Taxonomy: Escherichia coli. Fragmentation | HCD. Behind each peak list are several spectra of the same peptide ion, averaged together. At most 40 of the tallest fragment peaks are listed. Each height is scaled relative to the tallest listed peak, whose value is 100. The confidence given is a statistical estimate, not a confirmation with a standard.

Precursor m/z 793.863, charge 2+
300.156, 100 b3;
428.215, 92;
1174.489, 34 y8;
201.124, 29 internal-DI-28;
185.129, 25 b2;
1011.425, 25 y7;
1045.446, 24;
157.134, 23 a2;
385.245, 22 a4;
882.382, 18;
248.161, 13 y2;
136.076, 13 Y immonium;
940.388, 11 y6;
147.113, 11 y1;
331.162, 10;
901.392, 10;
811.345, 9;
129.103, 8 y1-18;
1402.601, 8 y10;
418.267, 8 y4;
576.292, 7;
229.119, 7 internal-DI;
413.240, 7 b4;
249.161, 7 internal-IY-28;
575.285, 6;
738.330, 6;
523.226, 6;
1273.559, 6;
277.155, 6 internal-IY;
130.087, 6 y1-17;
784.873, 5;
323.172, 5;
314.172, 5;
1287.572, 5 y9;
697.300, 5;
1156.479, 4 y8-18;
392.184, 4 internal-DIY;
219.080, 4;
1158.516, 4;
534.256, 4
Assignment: IADIYANC[Glutathione]GITK (confidence 99%)
Mods: glutathionylation on C8; Chemical formula: C66H107N17O24S2; Calculated mass: 1585.7116 Da; Cleavages seen: 8 of 11; Source protein: Phosphopentomutase (deoB, P0A6K6); Position in protein: 260-271